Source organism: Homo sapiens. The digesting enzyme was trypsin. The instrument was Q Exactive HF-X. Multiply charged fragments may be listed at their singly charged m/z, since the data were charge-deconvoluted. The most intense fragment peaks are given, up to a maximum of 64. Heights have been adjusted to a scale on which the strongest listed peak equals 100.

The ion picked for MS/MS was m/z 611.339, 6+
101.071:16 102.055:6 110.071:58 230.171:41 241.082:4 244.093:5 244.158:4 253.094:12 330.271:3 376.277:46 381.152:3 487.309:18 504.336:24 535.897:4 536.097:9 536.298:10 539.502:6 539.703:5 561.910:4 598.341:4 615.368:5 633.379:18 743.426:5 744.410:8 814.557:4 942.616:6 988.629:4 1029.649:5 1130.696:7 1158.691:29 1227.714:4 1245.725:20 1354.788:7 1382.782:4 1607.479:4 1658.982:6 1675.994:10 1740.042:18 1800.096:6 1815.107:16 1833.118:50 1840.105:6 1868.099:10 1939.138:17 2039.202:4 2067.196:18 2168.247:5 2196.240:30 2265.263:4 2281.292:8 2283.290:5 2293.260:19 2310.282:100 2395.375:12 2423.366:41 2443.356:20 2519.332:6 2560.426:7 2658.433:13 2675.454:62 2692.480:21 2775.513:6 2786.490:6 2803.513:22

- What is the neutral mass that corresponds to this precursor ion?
  3661.990 Da, the result of (m/z minus 1.00728) times 6.

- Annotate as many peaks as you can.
  101.071 → Q immonium
102.055 → E immonium
110.071 → H immonium
230.171 → intact tag
244.093 → internal EN
244.158 → y2-NH3++
253.094 → internal HD
376.277 → y1+
381.152 → internal HDQ
487.309 → y2-NH3+
504.336 → y2+
615.368 → y3-H2O+
633.379 → y3+
743.426 → y4-H2O+
744.410 → y4-NH3+
814.557 → b3+
942.616 → b4+
1029.649 → b5+
1130.696 → a6+
1158.691 → b6+
1227.714 → b7-H2O+
1245.725 → b7+
1354.788 → a8+
1382.782 → b8+
1740.042 → b9+
1840.105 → a10+
1868.099 → b10+
1939.138 → b11+
2039.202 → a12+
2067.196 → b12+
2168.247 → a13+
2196.240 → b13+
2293.260 → b14-NH3+
2310.282 → b14+
2395.375 → a15+
2423.366 → b15+
2560.426 → b16+
2658.433 → b17-NH3+
2675.454 → b17+
2775.513 → a18+
2786.490 → b18-NH3+
2803.513 → b18+

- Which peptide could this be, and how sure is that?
  (+229.16)-LK(+229.16)NQSESHK(+229.16)QAQENLHDQVQEQK(+229.16)
How sure: 0.99

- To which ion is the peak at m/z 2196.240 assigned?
  The peak at m/z 2196.240 comes from b13+, that is, the first 13 residues (LKNQSESHKQAQE), charge 1+.

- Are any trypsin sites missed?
  No cut occurred after K2 and K9, so the count is 2.